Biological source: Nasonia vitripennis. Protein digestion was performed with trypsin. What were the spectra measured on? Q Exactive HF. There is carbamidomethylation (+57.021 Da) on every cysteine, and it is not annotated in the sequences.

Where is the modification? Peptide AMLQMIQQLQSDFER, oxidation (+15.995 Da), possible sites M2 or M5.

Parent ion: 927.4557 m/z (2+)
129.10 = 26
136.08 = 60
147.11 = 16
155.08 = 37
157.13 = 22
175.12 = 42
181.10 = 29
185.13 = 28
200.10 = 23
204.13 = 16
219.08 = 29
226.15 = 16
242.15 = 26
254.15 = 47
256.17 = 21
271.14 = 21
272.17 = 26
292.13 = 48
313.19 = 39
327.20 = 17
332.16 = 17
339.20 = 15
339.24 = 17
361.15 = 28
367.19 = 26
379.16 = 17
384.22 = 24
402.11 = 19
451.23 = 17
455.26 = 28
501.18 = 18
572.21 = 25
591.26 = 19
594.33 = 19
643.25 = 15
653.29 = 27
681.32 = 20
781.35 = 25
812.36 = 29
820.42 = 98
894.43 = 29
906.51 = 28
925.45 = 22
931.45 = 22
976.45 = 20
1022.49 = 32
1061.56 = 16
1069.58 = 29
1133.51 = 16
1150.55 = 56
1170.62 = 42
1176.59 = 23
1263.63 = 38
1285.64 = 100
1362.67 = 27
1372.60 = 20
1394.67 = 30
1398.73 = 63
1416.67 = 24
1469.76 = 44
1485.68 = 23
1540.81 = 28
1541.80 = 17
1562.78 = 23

With the modification at M2, the peptide reads AM[+15.9949]LQMIQQLQSDFER. On the basis of b2 at 219.08, b3 at 332.16 and y11 at 1394.67, the site that fits is M2, not M5.

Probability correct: 90%
Assigned peaks: 155.08 -> b2-CH4SO, 175.12 -> y1, 219.08 -> b2, 332.16 -> b3, 451.23 -> y3, 591.26 -> b5, 653.29 -> y5, 781.35 -> y6, 894.43 -> y7, 1022.49 -> y8, 1133.51 -> y9-NH3, 1150.55 -> y9, 1263.63 -> y10, 1394.67 -> y11
Likely co-fragmented peptide: YQSLWDLQPENLYGK, 2+, precursor 927.46. Ions: 147.11 -> y1, 204.13 -> y2, 292.13 -> b2, 379.16 -> b3, 594.33 -> y5, 820.42 -> y7, 1061.56 -> y9, 1176.59 -> y10, 1362.67 -> y11, 1562.78 -> y13